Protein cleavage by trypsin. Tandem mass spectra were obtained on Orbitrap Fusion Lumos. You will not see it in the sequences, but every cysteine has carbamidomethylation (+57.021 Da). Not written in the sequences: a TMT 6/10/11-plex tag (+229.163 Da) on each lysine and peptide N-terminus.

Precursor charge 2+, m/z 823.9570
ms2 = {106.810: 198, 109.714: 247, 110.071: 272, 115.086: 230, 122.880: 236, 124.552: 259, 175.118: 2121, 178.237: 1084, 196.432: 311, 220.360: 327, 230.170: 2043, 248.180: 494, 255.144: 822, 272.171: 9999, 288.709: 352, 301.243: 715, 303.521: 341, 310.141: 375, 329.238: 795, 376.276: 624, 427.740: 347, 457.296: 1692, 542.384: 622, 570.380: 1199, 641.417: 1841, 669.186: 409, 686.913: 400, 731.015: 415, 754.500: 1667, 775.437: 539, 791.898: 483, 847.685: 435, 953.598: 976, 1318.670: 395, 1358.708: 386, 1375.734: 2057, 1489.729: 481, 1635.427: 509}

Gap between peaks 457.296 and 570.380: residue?
For a gap of 113.084, the match is leucine or isoleucine (L/I), with residue mass 113.084.

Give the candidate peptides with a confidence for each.
1. VQIALAQYSGDPR 99%

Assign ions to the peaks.
* 272.171 = y2
* 175.118 = y1
* 1375.734 = b11
* 230.170 = tag ion
* 641.417 = b4
* 457.296 = b2
* 754.500 = b5
* 570.380 = b3
* 953.598 = b7
* 255.144 = y2-NH3
* 329.238 = b1
* 301.243 = a1
* 542.384 = a3
* 1318.670 = y12
* 1358.708 = b11-NH3